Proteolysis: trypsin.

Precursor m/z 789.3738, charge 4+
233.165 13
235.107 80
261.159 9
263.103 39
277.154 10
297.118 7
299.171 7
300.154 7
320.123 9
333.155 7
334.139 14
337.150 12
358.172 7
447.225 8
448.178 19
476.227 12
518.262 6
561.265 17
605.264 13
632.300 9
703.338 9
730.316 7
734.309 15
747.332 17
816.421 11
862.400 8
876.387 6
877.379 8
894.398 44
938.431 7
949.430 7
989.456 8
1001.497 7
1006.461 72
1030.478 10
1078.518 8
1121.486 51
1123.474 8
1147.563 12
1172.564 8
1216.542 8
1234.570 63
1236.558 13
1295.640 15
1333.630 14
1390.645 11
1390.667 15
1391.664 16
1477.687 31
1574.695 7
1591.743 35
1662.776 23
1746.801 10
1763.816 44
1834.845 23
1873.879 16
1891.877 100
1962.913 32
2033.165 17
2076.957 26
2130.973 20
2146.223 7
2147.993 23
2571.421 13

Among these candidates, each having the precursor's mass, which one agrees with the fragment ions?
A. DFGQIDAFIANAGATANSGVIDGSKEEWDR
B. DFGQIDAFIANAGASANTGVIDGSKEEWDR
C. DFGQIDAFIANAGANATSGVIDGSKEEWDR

The answer is A.

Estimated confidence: high
Identified fragments: 233.165: int FI-CO; 235.107: a(2); 261.159: int FI; 263.103: b(2); 299.171: int GQI; 300.154: int IDA; 320.123: b(3); 333.155: int FGQ; 334.139: int DAF; 358.172: int ATAN; 447.225: int IDAF; 448.178: b(4); 476.227: y(3); 561.265: b(5); 605.264: y(4); 730.316: b(7)-NH3; 734.309: y(5); 747.332: b(7); 862.400: y(6); 876.387: b(8)-H2O; 877.379: b(8)-NH3; 894.398: b(8); 949.430: y(7); 989.456: b(9)-H2O; 1006.461: y(8); 1030.478: y(20)-NH3^2; 1078.518: b(10); 1121.486: y(9); 1216.542: y(10)-H2O; 1234.570: y(10); 1333.630: y(11); 1390.667: y(12); 1391.664: b(14); 1477.687: y(13); 1574.695: y(14)-NH3; 1591.743: y(14); 1662.776: y(15); 1746.801: b(18)-H2O; 1763.816: y(16); 1834.845: y(17); 1873.879: y(18)-H2O; 1891.877: y(18); 1962.913: y(19); 2076.957: y(20); 2130.973: b(22)-H2O; 2147.993: y(21)